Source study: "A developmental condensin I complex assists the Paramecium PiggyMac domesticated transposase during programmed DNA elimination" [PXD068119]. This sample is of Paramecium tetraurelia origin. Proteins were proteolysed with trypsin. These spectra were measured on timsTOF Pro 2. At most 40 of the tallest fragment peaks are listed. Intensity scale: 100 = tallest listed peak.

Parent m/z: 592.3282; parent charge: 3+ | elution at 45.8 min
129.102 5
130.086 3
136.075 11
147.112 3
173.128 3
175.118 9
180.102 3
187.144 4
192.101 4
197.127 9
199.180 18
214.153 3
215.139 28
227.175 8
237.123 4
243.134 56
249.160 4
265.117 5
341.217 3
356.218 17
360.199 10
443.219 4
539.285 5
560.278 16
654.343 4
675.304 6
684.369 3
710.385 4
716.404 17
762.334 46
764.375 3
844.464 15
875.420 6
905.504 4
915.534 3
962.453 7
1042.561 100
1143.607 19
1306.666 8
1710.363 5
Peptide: LELIYTPTQGEQVKR, secure
Molecular formula: C79H131N21O25
Theoretical neutral mass: 1773.9625 Da
Precursor mass error: +0.2 ppm
Intensity explained: 66%
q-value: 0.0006
Residues the ladder does not order: L1-E2, P7-T8, G10-K14
Peak identities: 175.118 = y1+; 716.404 = y6+; 844.464 = y7+; 1042.561 = y9+; 1143.607 = y10+; 1306.666 = y11+; 710.385 = y12++; 243.134 = b2+; 356.218 = b3+; 215.139 = a2+; 199.180 = int LI-CO; 227.175 = int LI; 237.123 = int YT-CO; 265.117 = int YT; 136.075 = imm(Y)